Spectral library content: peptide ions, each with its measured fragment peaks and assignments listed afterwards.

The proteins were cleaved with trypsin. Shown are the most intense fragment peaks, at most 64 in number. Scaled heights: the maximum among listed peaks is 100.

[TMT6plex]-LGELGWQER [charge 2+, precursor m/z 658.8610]
101.101  2
112.087  3 Imm-R-NH3
116.069  4
132.080  9
133.095  2
144.079  2
154.060  5
157.106  3 y1-H2O
158.093  24 y1-NH3
158.132  5
159.091  100 Imm-W
169.075  3
170.057  6
172.072  3
175.118  83 y1
175.155  11
176.118  11
176.159  17
182.059  2
187.071  7 int(GE)
187.086  12
188.159  20
195.076  3
198.100  2
204.112  10
212.101  5
216.114  7 int(GW-CO)
222.090  2
226.121  2
227.103  6
230.113  5
230.170  60 cleaved tag
240.097  3
241.078  3
244.108  5 int(GW)
302.154  2
315.257  4 a1
343.254  6 b1
400.277  4 b2
415.189  4 y3-NH3
418.283  4
501.325  4 a3
529.316  17 b3
642.398  13 b4
643.880  3
649.853  5 p-H2O(2+)
650.351  6 p-NH3(2+)
675.316  10 y5
699.421  25 b5
771.375  3 y6-NH3
788.404  11 y6
800.354  2
857.505  8 a6
885.499  13 b6
917.448  3 y7
957.445  3 y8-NH3
974.467  20 y8
1013.556  3 b7
1014.564  4
1087.551  3
1088.550  3
1142.604  3 b8
1158.585  10
1159.590  20
Chance of being right: 0.99

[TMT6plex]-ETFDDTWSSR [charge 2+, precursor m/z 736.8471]
99.091  3
101.070  3
112.088  6 Imm-R-NH3
116.070  12
132.080  14
157.061  4 int(SS-H2O)
157.131  5
158.092  38 y1-NH3
159.074  4
159.091  100 Imm-W
159.132  5
175.070  9 int(SS)
175.118  90 y1
175.155  9
176.115  3
176.158  10
176.165  3
187.082  3
188.158  13
194.089  3
202.117  4
203.100  3
228.096  5
230.170  29 cleaved tag
245.123  4 y2-NH3
246.122  3
262.150  7 y2
331.216  3 a1
349.181  6 y3
359.213  13 b1
451.192  3
460.259  3 b2
518.232  5 y4-NH3
535.265  5 y4
548.762  4
574.863  3
606.273  3
607.325  3 b3
608.221  4
636.308  64 y5
653.351  3
698.330  8
703.507  3
705.852  3
710.316  3
714.335  3
714.831  12
718.830  4
721.842  7
722.352  29 b4
727.838  25 p-H2O(2+)
739.614  3
751.333  27 y6
765.393  5
837.381  59 b5
938.431  18 b6
1013.434  8 y8
1114.479  12 y9
1124.507  6 b7
1243.516  5
1314.541  4
1314.571  6
1315.567  18
1316.565  21
Chance of being right: 0.99